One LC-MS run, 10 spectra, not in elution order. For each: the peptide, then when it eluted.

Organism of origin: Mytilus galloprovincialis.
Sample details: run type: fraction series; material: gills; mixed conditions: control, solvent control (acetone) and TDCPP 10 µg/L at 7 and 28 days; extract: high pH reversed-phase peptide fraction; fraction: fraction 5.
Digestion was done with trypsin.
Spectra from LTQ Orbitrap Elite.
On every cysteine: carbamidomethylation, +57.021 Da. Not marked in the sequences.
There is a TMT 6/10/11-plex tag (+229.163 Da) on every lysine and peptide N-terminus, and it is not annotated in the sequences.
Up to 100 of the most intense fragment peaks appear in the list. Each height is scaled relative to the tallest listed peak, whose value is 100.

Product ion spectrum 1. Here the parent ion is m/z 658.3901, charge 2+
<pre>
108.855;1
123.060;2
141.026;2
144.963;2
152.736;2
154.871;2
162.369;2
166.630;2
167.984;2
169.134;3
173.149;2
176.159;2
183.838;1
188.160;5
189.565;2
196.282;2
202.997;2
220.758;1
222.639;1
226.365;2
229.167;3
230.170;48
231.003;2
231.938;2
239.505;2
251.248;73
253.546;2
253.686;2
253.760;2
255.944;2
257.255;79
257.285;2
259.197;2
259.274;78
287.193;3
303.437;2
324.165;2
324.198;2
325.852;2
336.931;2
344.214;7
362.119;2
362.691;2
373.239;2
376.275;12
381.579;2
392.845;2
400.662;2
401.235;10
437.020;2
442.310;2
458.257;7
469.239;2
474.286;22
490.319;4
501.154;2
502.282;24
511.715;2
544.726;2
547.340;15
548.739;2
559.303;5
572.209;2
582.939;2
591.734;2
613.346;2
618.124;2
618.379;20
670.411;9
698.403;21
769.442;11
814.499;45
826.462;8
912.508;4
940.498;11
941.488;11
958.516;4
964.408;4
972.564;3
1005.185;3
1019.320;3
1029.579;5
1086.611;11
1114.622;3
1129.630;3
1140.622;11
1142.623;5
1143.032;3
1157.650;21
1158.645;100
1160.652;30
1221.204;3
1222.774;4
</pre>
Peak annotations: y1 +K = 376.275, y2 +N = 490.319, y3 +G = 547.340, y4 +A = 618.379, y6 +PV = 814.499, y8 +GT = 972.564, y9 +G = 1029.579, b1 +G = 287.193, b2 +G = 344.214, b3 +G = 401.235, b4 +T = 502.282, b6 +PV = 698.403, b7 +A = 769.442, b8 +G = 826.462, b9 +N = 940.498, a1 = 259.197, a3 = 373.239, a4 = 474.286, a6 = 670.411, a9 = 912.508, intact tag = 230.170
Interpretation: GGGTPVAGNK, almost certain, 99%
RT: 49.1 min

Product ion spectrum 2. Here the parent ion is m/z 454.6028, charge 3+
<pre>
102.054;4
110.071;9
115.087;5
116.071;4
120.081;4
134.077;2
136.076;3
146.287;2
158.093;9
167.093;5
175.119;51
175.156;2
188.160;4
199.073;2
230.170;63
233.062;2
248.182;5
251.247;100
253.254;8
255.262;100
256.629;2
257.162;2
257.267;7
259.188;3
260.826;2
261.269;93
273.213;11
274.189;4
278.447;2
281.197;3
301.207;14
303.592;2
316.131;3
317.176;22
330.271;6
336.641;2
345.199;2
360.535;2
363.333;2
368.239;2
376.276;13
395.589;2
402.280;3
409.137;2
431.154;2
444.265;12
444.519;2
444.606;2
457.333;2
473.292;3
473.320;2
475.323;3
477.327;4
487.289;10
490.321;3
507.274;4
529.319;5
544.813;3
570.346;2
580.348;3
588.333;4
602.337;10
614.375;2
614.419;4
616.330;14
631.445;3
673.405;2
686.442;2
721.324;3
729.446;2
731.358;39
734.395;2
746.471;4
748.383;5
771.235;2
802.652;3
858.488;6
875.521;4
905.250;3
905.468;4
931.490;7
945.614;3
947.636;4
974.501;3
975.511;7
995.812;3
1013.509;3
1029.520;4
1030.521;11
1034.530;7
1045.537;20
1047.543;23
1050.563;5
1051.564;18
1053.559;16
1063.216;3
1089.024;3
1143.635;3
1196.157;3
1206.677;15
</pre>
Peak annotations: y1 +R = 175.119, y2 +V = 274.189, y3 +K = 631.445, y4 +D = 746.471, y5 +E = 875.521, b1 +A = 301.207, b2 +W = 487.289, b3 +E = 616.330, b4 +D = 731.358, b5 2+ +K = 544.813, y1-NH3 = 158.093, y2-NH3 = 257.162, y3-NH3 = 614.419, y4-NH3 = 729.446, y5-NH3 = 858.488, a1 = 273.213, a3 = 588.333, Imm-E = 102.054, intact tag = 230.170
Interpretation: AWEDKVR, almost certain, 99%
RT: 78.1 min

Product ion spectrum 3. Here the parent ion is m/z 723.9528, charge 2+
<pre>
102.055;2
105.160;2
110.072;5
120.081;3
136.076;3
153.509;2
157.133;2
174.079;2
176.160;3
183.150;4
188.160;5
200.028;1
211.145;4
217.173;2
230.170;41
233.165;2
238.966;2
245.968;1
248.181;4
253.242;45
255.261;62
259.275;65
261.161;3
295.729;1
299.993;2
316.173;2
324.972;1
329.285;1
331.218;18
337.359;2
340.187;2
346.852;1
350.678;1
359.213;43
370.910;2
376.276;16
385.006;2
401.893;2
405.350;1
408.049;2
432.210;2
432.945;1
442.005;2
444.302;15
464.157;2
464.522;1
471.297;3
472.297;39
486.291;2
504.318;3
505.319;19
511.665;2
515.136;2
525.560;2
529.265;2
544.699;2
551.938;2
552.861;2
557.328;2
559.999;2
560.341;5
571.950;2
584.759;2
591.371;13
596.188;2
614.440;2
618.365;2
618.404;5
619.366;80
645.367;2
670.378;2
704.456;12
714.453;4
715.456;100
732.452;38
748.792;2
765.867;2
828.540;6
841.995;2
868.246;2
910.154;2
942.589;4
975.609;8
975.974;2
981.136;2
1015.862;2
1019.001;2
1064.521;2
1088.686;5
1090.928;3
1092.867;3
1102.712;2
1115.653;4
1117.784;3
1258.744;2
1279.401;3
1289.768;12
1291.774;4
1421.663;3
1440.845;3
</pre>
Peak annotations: y1 +K = 376.276, y2 +E = 505.319, y3 +I = 618.404, y4 +P = 715.456, y5 +I = 828.540, y6 +F = 975.609, y7 +I = 1088.686, b1 +E = 359.213, b2 +I = 472.297, b3 +F = 619.366, b4 +I = 732.452, b6 +PI = 942.589, a1 = 331.218, a2 = 444.302, a3 = 591.371, a4 = 704.456, internal IP-CO = 183.150, internal IP = 211.145, internal IF-CO = 233.165, internal IF = 261.161, internal PIE = 340.187, internal IFIP = 471.297, Imm-E = 102.055, Imm-F = 120.081, intact tag = 230.170
Interpretation: EIFIPIEK, almost certain, 99%
RT: 158.2 min

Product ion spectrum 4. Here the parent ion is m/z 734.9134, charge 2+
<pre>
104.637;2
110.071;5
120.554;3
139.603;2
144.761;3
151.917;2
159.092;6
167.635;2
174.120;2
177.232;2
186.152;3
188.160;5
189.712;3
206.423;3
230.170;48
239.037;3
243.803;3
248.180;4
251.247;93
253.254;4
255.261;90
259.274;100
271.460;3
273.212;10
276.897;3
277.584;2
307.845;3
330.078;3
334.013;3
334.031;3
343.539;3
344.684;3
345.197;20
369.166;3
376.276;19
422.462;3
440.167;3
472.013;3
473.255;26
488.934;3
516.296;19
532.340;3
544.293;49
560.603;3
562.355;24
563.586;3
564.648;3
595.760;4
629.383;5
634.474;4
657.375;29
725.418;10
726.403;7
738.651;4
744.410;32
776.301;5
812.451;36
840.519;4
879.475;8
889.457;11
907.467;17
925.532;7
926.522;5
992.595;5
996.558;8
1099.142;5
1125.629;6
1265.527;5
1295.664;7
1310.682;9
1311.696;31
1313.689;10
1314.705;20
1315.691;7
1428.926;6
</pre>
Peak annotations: y1 +K = 376.276, y2 +W = 562.355, y3 +Y = 725.418, y4 +S = 812.451, y5 +I = 925.532, b1 +D = 345.197, b2 +Q = 473.255, b3 +A = 544.293, b4 +I = 657.375, b5 +S = 744.410, b6 +Y = 907.467, b6-H2O = 889.457, a3 = 516.296, a4 = 629.383, a6 = 879.475, prec-NH3 2+ = 726.403, Imm-W = 159.092, intact tag = 230.170
Interpretation: DQAISYWK, almost certain, 99%
RT: 121.8 min

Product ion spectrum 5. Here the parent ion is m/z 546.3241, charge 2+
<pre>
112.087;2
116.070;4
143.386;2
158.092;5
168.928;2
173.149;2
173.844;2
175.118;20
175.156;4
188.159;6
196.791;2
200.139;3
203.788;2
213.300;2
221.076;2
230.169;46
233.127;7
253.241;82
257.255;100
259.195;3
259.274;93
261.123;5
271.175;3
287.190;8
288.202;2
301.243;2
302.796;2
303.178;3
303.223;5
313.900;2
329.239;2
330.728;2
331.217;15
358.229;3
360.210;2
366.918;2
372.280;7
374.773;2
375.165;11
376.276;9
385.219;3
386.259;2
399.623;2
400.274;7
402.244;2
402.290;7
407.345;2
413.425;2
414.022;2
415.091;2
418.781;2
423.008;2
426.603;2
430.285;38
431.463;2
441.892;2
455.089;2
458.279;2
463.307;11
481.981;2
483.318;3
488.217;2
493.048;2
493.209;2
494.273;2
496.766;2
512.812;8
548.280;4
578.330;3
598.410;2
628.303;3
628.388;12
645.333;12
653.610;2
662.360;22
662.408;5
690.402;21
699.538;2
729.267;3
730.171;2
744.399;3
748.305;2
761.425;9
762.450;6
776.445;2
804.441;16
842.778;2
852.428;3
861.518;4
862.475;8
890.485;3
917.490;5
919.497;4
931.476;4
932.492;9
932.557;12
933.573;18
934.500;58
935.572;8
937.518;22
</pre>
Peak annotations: y1 +R = 175.118, y2 +I = 288.202, y3 +N = 402.244, y5 +PY = 662.360, y6 +V = 761.425, b1 +T = 331.217, b2 +V = 430.285, b4 +PY = 690.402, b5 +N = 804.441, y1-NH3 = 158.092, y2-NH3 = 271.175, y3-NH3 = 385.219, y4-NH3 = 548.280, y5-NH3 = 645.333, y6-NH3 = 744.399, a1 = 303.223, a2 = 402.290, a4 = 662.408, a5 = 776.445, internal PYN = 375.165, Imm-R-NH3 = 112.087, intact tag = 230.169
Interpretation: TVPYNIR, highly likely, 90%
RT: 81.7 min

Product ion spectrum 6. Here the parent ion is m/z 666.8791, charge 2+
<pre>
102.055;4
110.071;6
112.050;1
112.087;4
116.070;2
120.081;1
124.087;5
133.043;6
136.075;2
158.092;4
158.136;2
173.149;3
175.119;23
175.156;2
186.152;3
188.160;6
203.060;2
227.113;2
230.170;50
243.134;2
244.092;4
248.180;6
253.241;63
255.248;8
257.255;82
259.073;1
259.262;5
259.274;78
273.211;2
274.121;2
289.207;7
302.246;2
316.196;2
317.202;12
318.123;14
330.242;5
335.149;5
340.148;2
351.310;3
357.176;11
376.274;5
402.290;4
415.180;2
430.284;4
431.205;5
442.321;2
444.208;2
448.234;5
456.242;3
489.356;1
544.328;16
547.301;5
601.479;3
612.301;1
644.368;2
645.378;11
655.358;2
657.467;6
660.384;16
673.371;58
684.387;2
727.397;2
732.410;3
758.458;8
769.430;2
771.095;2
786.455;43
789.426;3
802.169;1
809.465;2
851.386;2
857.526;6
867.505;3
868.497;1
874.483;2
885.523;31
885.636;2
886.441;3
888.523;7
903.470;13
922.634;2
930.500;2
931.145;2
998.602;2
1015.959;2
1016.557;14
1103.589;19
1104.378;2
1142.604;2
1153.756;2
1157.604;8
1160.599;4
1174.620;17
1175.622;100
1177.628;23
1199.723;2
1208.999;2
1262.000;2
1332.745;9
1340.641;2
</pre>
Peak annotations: y1 +R = 175.119, y2 +C = 335.149, y3 +I = 448.234, y4 +V = 547.301, y5 +L = 660.384, y6 +E = 789.426, y7 +N = 903.470, y8 +L = 1016.557, b1 +S = 317.202, b2 +L = 430.284, b3 +N = 544.328, b4 +E = 673.371, b5 +L = 786.455, b6 +V = 885.523, b7 +I = 998.602, y1-NH3 = 158.092, y2-NH3 = 318.123, y3-NH3 = 431.205, y7-NH3 = 886.441, b4-H2O = 655.358, b5-NH3 = 769.430, b6-H2O = 867.505, b6-NH3 = 868.497, a1 = 289.207, a2 = 402.290, a4 = 645.378, a5 = 758.458, a6 = 857.526, prec = 1332.745, internal LNE = 357.176, internal NELV = 456.242, Imm-E = 102.055, Imm-R-NH3 = 112.087, Imm-C(cam) = 133.043, intact tag = 230.170
Interpretation: SLNELVICR, almost certain, 99%
RT: 121.7 min

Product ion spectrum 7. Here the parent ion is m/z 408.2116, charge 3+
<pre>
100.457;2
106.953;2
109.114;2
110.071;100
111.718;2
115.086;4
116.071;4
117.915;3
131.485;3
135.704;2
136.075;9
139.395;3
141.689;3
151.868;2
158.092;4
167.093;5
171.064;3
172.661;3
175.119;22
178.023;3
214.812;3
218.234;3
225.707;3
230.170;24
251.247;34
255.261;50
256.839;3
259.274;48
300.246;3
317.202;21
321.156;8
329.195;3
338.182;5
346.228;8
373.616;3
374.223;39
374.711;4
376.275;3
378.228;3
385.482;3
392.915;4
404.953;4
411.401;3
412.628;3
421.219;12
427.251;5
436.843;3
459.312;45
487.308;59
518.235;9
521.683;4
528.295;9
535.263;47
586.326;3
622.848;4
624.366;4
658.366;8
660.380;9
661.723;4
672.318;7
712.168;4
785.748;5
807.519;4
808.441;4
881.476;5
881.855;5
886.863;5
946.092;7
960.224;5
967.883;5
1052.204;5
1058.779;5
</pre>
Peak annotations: y1 +R = 175.119, y2 +Y = 338.182, b1 +S = 317.202, b2 +G = 374.223, b3 +I = 487.308, b4 +H = 624.366, y1-NH3 = 158.092, y2-NH3 = 321.156, y3-CH4SO = 421.219, y4-CH4SO = 535.263, y5-CH4SO = 672.318, a2 = 346.228, a3 = 459.312, Imm-H = 110.071, Imm-Y = 136.075, intact tag = 230.170
Interpretation: SGIHNM[Oxidation]YR, almost certain, 98%
RT: 23.4 min

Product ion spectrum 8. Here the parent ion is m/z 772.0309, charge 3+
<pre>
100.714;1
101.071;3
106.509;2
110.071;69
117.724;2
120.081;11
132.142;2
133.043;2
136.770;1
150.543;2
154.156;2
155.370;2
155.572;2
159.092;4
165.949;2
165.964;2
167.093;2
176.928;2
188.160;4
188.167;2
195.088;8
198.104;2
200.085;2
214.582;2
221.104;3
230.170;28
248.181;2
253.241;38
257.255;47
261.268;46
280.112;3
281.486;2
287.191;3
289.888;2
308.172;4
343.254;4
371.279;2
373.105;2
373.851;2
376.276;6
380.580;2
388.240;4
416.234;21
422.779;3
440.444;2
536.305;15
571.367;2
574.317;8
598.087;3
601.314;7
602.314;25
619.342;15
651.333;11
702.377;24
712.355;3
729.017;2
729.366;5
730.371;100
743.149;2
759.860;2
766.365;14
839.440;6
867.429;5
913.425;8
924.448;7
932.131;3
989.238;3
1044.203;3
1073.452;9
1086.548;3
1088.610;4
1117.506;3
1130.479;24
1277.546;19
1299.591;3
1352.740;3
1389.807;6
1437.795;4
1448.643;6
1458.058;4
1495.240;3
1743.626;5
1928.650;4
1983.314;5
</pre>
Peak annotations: y1 +K = 376.276, y2 +C = 536.305, y3 +D = 651.333, y4 +D = 766.365, y5 +F = 913.425, y6 +C = 1073.452, y7 +G = 1130.479, y8 +F = 1277.546, b1 +G = 287.191, b2 +E = 416.234, b3 +W = 602.314, b4 +Q = 730.371, b5 +H = 867.429, b6 +G = 924.448, b4-H2O = 712.355, a2 = 388.240, a3 = 574.317, a4 = 702.377, a5 = 839.440, internal HG-CO = 167.093, internal HG = 195.088, internal HGL = 308.172, Imm-Q = 101.071, Imm-H = 110.071, Imm-F = 120.081, Imm-C(cam) = 133.043, Imm-W = 159.092, intact tag = 230.170
Interpretation: GEWQHGLFGCFDDCK, almost certain, 99%
RT: 145.5 min

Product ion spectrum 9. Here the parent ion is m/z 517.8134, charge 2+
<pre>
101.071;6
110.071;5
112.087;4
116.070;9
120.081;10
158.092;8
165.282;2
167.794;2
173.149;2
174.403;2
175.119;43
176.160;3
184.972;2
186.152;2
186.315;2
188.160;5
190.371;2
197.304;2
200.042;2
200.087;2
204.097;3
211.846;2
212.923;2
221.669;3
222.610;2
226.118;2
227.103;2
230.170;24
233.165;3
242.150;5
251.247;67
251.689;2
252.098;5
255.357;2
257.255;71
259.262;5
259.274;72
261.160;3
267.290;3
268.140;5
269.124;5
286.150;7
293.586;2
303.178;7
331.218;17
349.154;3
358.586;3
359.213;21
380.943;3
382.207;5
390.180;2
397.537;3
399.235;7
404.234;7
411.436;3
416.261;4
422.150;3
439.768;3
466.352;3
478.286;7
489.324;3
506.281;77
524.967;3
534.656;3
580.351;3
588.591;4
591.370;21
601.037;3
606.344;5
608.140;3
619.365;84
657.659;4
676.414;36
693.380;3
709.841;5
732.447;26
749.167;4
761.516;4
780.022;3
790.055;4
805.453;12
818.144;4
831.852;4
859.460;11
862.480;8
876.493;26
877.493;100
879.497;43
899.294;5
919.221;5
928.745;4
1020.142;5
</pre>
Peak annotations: y1 +R = 175.119, y3 +AG = 303.178, y4 +L = 416.261, y6 +FL = 676.414, b1 +E = 359.213, b2 +F = 506.281, b3 +L = 619.365, b4 +L = 732.447, y1-NH3 = 158.092, y3-NH3 = 286.150, y4-NH3 = 399.235, a1 = 331.218, a2 = 478.286, a3 = 591.370, internal LAG = 242.150, Imm-R-NH3 = 112.087, Imm-F = 120.081, intact tag = 230.170
Interpretation: EFLLAGR, highly likely, 85%
RT: 106.9 min

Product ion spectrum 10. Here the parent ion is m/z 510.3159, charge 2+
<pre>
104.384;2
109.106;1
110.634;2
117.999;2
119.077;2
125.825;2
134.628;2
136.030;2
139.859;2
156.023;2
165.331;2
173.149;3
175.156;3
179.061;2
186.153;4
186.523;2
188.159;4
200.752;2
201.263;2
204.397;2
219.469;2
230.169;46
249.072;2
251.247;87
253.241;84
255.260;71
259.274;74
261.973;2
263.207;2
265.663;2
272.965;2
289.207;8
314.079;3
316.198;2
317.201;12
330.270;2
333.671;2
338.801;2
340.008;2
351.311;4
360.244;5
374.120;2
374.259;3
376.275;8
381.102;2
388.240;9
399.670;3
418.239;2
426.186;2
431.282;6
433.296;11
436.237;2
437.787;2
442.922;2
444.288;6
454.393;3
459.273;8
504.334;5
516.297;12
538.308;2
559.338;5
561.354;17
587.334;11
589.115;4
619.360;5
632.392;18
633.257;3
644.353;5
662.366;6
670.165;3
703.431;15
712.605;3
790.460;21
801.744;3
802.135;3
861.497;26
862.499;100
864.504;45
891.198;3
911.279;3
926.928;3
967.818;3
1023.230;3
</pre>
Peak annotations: y1 +K = 376.275, y2 +G = 433.296, y3 +A = 504.334, y4 +G = 561.354, y5 +A = 632.392, y6 +A = 703.431, b1 +S = 317.201, b2 +A = 388.240, b3 +A = 459.273, b4 +G = 516.297, b5 +A = 587.334, b6 +G = 644.353, a1 = 289.207, a2 = 360.244, a3 = 431.282, a5 = 559.338, intact tag = 230.169
Interpretation: SAAGAGK, almost certain, 99%
RT: 31.1 min